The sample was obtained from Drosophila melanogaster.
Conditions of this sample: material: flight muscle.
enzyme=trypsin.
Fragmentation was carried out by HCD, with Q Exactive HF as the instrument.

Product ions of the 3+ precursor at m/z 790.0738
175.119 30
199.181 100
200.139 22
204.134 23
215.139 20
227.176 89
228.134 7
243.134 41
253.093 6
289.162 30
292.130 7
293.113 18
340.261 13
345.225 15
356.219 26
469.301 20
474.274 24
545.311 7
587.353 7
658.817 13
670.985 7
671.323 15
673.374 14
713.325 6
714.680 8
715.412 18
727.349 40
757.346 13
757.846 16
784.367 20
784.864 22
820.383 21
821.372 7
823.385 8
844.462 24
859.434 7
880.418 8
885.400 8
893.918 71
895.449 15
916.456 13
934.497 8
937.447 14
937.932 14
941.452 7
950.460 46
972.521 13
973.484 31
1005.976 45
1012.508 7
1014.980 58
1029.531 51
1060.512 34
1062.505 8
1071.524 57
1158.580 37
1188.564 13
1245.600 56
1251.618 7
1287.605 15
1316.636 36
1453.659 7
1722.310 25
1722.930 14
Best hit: LLIEIFADHAGQSGGGEQAK(+57.02)GGR [0.75]
Measured neutral mass: 2367.200 Da
Marked peaks:
y1	175.119
a2	199.181
int IE-CO	215.139
b2	227.176
int IE	243.134
int DH	253.093
y3	289.162
b3	340.261
int LIE	356.219
b4	469.301
y4	474.274
y5	545.311
y14++	658.817
y6	673.374
y21+++	714.680
y15++	727.349
y16++	784.864
y17++	820.383
y8	859.434
y18-NH3++	885.400
y18++	893.918
y9	916.456
y19-H2O++	941.452
y19++	950.460
y10	973.484
y20-H2O++	1005.976
y20++	1014.980
y11	1060.512
y21-H2O++	1062.505
y21++	1071.524
y12	1188.564
y13	1245.600
y14	1316.636